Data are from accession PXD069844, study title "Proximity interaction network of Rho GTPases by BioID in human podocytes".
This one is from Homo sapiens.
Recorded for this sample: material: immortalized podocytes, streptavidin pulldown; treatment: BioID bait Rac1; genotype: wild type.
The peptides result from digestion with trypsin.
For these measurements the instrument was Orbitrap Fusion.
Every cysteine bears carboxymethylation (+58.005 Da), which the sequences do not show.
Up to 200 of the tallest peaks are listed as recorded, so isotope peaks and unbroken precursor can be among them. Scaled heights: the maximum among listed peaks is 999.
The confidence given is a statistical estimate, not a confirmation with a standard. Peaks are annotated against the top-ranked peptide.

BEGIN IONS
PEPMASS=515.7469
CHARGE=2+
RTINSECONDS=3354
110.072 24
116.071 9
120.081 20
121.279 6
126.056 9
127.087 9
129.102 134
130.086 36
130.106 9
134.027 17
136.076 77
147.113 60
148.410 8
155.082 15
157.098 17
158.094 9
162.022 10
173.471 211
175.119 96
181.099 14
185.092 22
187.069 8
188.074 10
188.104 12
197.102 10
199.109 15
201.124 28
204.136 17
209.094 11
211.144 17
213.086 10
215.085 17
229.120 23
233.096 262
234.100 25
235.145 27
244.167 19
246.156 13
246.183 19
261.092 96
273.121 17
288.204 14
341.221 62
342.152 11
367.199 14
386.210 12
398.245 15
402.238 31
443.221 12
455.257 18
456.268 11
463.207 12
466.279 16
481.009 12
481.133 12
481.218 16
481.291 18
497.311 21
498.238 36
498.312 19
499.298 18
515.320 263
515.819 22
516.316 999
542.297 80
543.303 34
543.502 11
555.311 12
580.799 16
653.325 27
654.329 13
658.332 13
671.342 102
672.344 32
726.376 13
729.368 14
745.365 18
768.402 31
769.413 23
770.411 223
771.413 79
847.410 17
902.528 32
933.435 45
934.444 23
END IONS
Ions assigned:
147.113	y1 +K
244.167	y2 +P
341.221	y3 +P
398.245	y4 +G
455.257	y5 +G
542.297	y6 +S
671.342	y7 +E
770.411	y8 +V
261.092	b2 +CV
129.102	y1-H2O
130.086	y1-NH3
653.325	y7-H2O
342.152	b3-H2O
134.027	a1
233.096	a2
127.087	GP-CO internal
155.082	GP internal
201.124	VE-CO internal
229.120	VE internal
130.106	y1-H2O isotope
234.100	a2 isotope
543.303	y6 isotope
654.329	y7-H2O isotope
672.344	y7 isotope
771.413	y8 isotope
Best candidate: CVVESGGPPK
Probability: 0.99
Elemental formula: C43H71N11O16S | Calculated monoisotopic mass: 1029.4801 Da | Mass error: -0.8 ppm | Intensity explained: 36% | Backbone bonds with an ion: 8 of 9 | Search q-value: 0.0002 | Protein: Neogenin (NEO1, Q92859) | Position in protein: 221-230 | Species: Homo sapiens | Measured neutral mass: 1029.479 Da